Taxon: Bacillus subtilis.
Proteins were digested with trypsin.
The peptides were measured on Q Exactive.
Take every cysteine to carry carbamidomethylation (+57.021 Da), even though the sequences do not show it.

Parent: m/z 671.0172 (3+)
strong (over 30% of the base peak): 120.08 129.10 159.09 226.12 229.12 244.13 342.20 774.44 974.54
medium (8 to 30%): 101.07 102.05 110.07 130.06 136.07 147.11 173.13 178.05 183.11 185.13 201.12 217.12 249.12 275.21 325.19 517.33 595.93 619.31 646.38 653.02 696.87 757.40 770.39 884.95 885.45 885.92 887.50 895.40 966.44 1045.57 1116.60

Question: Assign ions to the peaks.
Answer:
y1+ +K	147.11
y2+ +K	275.21
y4+ +LE	517.33
y5+ +E	646.38
y6+ +Q	774.44
y7+ +L	887.50
y8+ +S	974.54
y9+ +A	1045.57
y10+ +A	1116.60
y12++ +FE	696.87
y13++ +F	770.39
b2+ +DK	244.13
b5+ +VEF	619.31
b7+ +FE	895.40
b8+ +A	966.44
y1-H2O+	129.10
y6-NH3+	757.40
b2-H2O+	226.12
b3-H2O+	325.19
int SL-CO	173.13
int SL-H2O	183.11
int SL	201.12
int VE	229.12
Q immonium	101.07
E immonium	102.05
F immonium	120.08

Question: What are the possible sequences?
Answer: DKVEFFEAASLQELEKK
Est. probability: 99%

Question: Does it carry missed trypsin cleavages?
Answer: 2 left uncut: after K2 and K16.

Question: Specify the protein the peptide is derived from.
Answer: Uncharacterized protein YrzA (yrzA, O32030), residues 10 to 26.